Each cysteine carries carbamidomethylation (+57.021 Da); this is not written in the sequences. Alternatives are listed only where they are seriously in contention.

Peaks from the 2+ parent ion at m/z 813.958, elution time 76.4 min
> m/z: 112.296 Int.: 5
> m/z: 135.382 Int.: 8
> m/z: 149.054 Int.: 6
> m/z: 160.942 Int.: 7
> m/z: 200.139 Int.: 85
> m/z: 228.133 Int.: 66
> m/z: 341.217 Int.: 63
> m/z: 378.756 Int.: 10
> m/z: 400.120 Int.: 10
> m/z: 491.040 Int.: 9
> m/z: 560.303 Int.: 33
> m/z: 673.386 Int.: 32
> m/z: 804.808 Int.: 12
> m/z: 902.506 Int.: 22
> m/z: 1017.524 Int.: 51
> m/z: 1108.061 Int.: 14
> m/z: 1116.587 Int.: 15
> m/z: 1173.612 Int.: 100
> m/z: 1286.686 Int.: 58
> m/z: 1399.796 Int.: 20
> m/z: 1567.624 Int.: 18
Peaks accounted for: 560.303: y4, 673.386: y5 +L, 902.506: y7 +TQ, 1017.524: y8 +D, 1116.587: y9 +V, 1173.612: y10 +G, 1286.686: y11 +L, 1399.796: y12 +L, 228.133: b2 +NI, 341.217: b3 +L, 200.139: a2
Sequences that fit:
1. NILLGVDTQLK[+42.0106]NEK	fairly confident, 85%
2. NILLGVDTQLKNEK[+42.0106]	doubtful, 5%
Same sequence; the site is what is uncertain.
Modifications: acetylation on K11
Cleavages seen: 8 of 13
Observed mass: 1625.901 Da

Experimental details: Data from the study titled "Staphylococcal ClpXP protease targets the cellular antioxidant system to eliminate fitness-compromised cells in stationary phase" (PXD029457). This sample is of Staphylococcus aureus origin. Cleavage enzyme: trypsin. Which instrument? Orbitrap Fusion Lumos.